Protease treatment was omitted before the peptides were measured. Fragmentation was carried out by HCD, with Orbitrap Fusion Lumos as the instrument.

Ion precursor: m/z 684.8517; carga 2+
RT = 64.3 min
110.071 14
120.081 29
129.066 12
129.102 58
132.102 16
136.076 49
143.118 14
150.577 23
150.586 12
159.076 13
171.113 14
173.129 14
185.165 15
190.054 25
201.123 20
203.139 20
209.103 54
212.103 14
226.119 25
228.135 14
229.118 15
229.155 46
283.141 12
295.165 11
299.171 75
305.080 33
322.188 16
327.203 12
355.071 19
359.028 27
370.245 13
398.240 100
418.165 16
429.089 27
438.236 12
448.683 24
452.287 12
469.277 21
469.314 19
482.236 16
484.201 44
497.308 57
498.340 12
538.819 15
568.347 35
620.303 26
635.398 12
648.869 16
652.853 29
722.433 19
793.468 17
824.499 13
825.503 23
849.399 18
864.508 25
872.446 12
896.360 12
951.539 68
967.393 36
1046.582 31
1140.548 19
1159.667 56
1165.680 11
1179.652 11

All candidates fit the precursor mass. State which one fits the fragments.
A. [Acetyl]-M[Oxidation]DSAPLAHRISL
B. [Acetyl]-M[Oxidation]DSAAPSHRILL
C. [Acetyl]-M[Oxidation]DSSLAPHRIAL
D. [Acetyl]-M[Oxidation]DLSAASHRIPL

D, [Acetyl]-M[Oxidation]DLSAASHRIPL.

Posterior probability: 99%
Peak identities:
110.071,H immonium
132.102,y1
190.054,b1
229.155,y2
305.080,b2
418.165,b3
498.340,y4
635.398,y5
652.853,parent-CH4SO^2+
722.433,y6
793.468,y7
864.508,y8
951.539,y9
1140.548,b10
1179.652,y11